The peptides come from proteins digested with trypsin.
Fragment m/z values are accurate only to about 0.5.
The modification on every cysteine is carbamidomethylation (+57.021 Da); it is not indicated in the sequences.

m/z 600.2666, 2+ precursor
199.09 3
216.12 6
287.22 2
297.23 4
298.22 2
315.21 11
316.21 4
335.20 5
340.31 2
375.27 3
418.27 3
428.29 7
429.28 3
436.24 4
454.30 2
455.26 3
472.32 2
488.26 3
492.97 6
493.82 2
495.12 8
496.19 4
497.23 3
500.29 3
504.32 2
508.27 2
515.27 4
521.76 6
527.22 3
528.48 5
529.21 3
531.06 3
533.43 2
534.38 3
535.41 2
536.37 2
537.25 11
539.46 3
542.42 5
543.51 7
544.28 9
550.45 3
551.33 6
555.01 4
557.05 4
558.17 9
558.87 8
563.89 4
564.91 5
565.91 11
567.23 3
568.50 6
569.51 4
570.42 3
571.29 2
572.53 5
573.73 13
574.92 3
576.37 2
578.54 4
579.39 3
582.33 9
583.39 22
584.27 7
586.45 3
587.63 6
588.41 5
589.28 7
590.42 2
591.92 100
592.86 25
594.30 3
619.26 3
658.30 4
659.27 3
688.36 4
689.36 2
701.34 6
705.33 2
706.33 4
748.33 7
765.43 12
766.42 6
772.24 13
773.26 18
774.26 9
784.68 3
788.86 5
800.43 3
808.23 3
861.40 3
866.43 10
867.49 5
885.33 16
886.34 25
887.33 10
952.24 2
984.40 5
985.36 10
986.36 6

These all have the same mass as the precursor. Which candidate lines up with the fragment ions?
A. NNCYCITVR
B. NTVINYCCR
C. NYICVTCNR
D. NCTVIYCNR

B

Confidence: 0.99
Fragment ions:
b(2)-NH3 199.09
b(2) 216.12
a(3) 287.22
b(3) 315.21
y(2) 335.20
b(4) 428.29
y(3) 495.12
y(4) 658.30
b(6) 705.33
y(5) 772.24
y(6) 885.33
y(7) 984.40